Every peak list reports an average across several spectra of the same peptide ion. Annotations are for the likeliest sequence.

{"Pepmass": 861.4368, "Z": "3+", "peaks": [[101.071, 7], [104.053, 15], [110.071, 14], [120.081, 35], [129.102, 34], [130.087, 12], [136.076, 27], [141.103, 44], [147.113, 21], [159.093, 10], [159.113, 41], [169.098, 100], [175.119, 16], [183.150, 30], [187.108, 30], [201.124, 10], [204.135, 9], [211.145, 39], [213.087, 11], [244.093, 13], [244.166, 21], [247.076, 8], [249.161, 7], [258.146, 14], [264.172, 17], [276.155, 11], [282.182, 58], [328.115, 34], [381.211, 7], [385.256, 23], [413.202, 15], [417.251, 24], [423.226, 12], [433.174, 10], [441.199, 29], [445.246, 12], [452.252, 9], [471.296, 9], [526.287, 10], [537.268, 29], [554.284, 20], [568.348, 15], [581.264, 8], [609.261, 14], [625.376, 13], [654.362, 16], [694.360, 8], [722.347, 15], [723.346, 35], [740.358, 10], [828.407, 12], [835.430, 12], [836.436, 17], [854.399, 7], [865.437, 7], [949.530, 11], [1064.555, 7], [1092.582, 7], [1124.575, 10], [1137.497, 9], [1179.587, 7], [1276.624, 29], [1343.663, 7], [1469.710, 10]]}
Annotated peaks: y1 at 147.113 | y2 at 276.155 | y3 at 423.226 | y4 at 537.268 | y5 at 723.346 | y6 at 836.436 | y7 at 949.530 | y8 at 1064.555 | y9 at 1179.587 | y10 at 1276.624 | y1-H2O at 129.102 | y1-NH3 at 130.087 | y2-H2O at 258.146 | b14-NH3++ at 865.437 | int APL at 282.182 | int PDD at 328.115 | int PDDI at 441.199 | int APLY at 445.246 | int PDDIL at 554.284 | int PDDILW at 740.358 | immonium M at 104.053 | immonium F at 120.081 | immonium Y at 136.076 | immonium W at 159.093
Candidate sequences:
- MVS(hexnac)KGRAPLYPDDILWNFEK 99%
Theoretical neutral mass: 2581.2887 Da | Backbone bonds with an ion: 10 of 19 | Source protein: Thioredoxin/glutathione peroxidase BtuE (btuE, P06610) | Position in protein: 130-149 | Order taken from the database: M1-Y10

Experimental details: The sample was sourced from Escherichia coli. Fragment ions were generated by HCD.